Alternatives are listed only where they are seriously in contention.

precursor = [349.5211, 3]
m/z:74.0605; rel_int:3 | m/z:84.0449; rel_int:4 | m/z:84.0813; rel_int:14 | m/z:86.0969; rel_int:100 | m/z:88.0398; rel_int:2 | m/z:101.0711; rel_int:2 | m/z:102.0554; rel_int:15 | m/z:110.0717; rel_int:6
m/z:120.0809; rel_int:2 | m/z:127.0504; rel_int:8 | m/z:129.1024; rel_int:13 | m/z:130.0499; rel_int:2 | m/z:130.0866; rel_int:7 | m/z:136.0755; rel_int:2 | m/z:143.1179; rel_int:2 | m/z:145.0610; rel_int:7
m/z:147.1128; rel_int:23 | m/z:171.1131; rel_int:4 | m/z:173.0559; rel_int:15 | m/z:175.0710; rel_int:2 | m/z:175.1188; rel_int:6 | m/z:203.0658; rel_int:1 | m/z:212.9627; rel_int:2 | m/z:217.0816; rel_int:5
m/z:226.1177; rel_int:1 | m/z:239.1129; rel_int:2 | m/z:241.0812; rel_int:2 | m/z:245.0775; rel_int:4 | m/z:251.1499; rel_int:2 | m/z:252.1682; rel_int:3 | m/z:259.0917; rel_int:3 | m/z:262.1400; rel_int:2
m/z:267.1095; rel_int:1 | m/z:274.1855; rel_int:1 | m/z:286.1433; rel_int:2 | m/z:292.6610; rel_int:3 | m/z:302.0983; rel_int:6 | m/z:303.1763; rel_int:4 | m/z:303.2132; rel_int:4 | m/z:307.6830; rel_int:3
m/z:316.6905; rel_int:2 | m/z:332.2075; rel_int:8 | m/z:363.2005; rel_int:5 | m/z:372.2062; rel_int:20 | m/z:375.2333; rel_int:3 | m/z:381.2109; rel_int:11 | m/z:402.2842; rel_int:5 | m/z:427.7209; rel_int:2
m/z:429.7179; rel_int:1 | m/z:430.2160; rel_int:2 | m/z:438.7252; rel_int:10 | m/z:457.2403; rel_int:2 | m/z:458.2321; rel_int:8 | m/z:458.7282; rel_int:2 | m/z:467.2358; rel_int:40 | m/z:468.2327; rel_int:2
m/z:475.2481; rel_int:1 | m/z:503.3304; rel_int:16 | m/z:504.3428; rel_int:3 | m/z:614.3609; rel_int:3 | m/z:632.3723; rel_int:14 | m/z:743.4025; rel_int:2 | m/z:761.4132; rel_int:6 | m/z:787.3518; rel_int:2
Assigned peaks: {"y1": 147.1128, "y1^2": 74.0605, "y2": 303.2132, "y3": 402.2842, "y4": 503.3304, "y4^2": 252.1682, "y5": 632.3723, "y5^2": 316.6905, "y6": 761.4132, "y6^2": 381.2109, "y7^2": 438.7252, "y8^2": 467.2358, "b2": 171.1131, "b3": 286.1433, "y1-H2O": 129.1024, "y1-NH3": 130.0866, "y5-H2O": 614.3609, "y5-H2O^2": 307.6830, "y6-H2O": 743.4025, "y6-H2O^2": 372.2062, "y7-H2O^2": 429.7179, "y7-NH3^2": 430.2160, "y8-H2O^2": 458.2321, "a2": 143.1179, "GD-CO internal": 145.0610, "GD internal": 173.0559, "DE-CO internal": 217.0816, "EE-H2O internal": 241.0812, "DE internal": 245.0775, "EE internal": 259.0917, "GDE internal": 302.0983, "imm E-H2O": 84.0449, "imm K-NH3": 84.0813, "imm L/I": 86.0969, "imm D": 88.0398, "imm E": 102.0554}
Candidate sequences: {"LGDEETVRK": "99%"}
Monoisotopic mass: 1045.5404 Da; Error: +1.0 ppm; Bond coverage: 8 of 8; Observed mass: 1045.541 Da; Cleavage: one end was not made by the enzyme

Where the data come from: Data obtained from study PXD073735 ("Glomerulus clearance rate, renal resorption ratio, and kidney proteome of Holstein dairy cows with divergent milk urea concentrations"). Source species: Bos taurus. Sample details: strain: German Holstein; material: kidney cortex and medulla; medium: total mixed ration, 15% crude protein. Digestion enzyme: trypsin. Run on Q Exactive HF.